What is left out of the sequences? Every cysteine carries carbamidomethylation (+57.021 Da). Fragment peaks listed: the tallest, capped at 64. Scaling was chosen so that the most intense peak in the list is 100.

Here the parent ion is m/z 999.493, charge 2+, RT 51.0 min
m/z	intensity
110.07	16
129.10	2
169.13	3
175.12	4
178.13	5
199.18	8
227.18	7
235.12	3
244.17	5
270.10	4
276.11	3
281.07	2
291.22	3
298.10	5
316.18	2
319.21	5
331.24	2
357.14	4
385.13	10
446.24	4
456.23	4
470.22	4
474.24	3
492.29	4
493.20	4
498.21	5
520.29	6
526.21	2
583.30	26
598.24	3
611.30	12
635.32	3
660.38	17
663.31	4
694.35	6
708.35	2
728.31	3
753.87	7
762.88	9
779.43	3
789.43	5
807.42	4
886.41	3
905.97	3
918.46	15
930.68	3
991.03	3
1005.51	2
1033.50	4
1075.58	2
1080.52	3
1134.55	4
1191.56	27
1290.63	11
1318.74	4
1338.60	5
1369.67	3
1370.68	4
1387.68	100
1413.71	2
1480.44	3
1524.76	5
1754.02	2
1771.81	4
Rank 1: IISCHPVGTDEEPLQFR
Confidence: 99%
PTMs: only the fixed ones | Share of listed intensity explained: 79% | Source protein: Fibronectin (FN1, P02751) | Residues: 2224-2240 | Observed mass: 1996.971 Da
Fragment assignments: 175.12: y1+ | 660.38: y5+ | 789.43: y6+ | 918.46: y7+ | 1033.50: y8+ | 1134.55: y9+ | 1191.56: y10+ | 1290.63: y11+ | 1387.68: y12+ | 694.35: y12++ | 1524.76: y13+ | 762.88: y13++ | 1771.81: y15+ | 886.41: y15++ | 227.18: b2+ | 474.24: b4+ | 611.30: b5+ | 708.35: b6+ | 807.42: b7+ | 1080.52: b10+ | 1338.60: b12+ | 1369.67: y12-H2O+ | 1370.68: y12-NH3+ | 753.87: y13-H2O++ | 456.23: b4-H2O+ | 199.18: a2+ | 446.24: a4+ | 583.30: a5+ | 779.43: a7+ | 235.12: int HP | 270.10: int CH-CO | 298.10: int CH | 385.13: int SCH | 498.21: int ISCH | 110.07: imm H

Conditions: Sample source (organism): Homo sapiens. Precursors were fragmented using HCD.